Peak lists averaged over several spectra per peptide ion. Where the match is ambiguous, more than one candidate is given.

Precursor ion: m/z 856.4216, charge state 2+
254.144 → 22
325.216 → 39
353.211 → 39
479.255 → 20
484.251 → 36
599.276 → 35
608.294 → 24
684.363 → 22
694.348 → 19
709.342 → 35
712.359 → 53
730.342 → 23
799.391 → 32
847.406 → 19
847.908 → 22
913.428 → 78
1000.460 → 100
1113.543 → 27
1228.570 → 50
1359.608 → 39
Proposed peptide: GPVVMDLSGFTEQGFK
Probability correct: 0.99
Modified residues: none
Bond coverage: 9 of 15
Residues whose order the peaks leave open: G1-V3, G9-F10, Q13-K16
Peak labels: 479.255 -> y4, 608.294 -> y5, 709.342 -> y6, 913.428 -> y8, 1000.460 -> y9, 1113.543 -> y10, 1228.570 -> y11, 1359.608 -> y12, 254.144 -> b3, 353.211 -> b4, 484.251 -> b5, 599.276 -> b6, 712.359 -> b7, 799.391 -> b8, 694.348 -> b7-18, 325.216 -> a4, 684.363 -> a7, 847.406 -> p-18^2, 847.908 -> p-18^2+i

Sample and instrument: Material from Zea mays was analysed. Fragmentation was carried out by CID.